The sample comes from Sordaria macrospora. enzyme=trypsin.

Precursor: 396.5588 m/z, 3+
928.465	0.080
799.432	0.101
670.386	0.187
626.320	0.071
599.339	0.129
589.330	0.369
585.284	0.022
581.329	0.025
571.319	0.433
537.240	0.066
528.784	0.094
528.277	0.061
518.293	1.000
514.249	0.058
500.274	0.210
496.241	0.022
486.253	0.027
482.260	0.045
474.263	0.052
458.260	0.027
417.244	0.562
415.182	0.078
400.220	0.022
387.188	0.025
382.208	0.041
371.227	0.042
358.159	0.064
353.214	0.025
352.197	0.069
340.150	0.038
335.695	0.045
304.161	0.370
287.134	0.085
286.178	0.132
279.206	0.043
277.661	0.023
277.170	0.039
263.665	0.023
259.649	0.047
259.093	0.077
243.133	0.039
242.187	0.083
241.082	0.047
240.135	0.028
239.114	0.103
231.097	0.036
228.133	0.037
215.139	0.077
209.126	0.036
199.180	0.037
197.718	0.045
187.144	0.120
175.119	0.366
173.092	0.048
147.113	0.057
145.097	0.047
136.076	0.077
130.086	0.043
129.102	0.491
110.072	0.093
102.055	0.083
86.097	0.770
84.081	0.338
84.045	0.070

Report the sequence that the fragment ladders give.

The neutral mass calculated from the precursor m/z 396.5588 and charge 3+ is 1186.655 Da.

y-ion ladder, read starting at the C-terminus, from H2O plus a proton (19.018):
y1 175.119: +156.101 = R
y2 304.161: +129.042 = E
y3 417.244: +113.083 = L/I
y4 518.293: +101.049 = T
y5 589.330: +71.037 = A
Last y -> MH+ (whole peptide): 598.33 = a gap that this step does not resolve

b series, read from the N-terminus, starting from a proton (1.007):
b2 242.187: +241.180 = a gap that may be K + L/I (this step gives no order)
b3 371.227: +129.040 = E
b4 500.274: +129.047 = E
b5 599.339: +99.065 = V

So far the sequence reads [241.180 Da]EEVATLER, with masses in place of the unread parts. Leu and Ile weigh the same, so both are written L.

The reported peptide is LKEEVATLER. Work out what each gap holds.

LK accounts for the 241.180 gap (calc. 241.179).
Whole peptide: calculated 1186.656 Da, measured 1186.655.

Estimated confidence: high, 98%
Fragment annotation: 175.12 [y1]; 304.16 [y2]; 417.24 [y3]; 209.13 [y3^2]; 518.29 [y4]; 259.65 [y4^2]; 589.33 [y5]; 242.19 [b2]; 371.23 [b3]; 500.27 [b4]; 599.34 [b5]; 335.70 [b6^2]; 287.13 [y2-NH3]; 400.22 [y3-NH3]; 571.32 [y5-H2O]; 799.43 [y7-H2O]; 928.47 [y8-H2O]; 528.78 [y9-H2O^2]; 353.21 [b3-H2O]; 482.26 [b4-H2O]; 581.33 [b5-H2O]; 145.10 [internal AT-CO]; 173.09 [internal AT]; 187.14 [internal TL-CO]; 215.14 [internal TL]; 231.10 [internal EE-CO]; 241.08 [internal EE-H2O]; 243.13 [internal LE]; 259.09 [internal EE]; 286.18 [internal ATL]; 340.15 [internal EEV-H2O]; 358.16 [internal EEV]; 387.19 [internal KEE]; 486.25 [internal KEEV]; 84.05 [imm. E-H2O]; 84.08 [imm. K-NH3]; 86.10 [imm. L/I]; 102.06 [imm. E]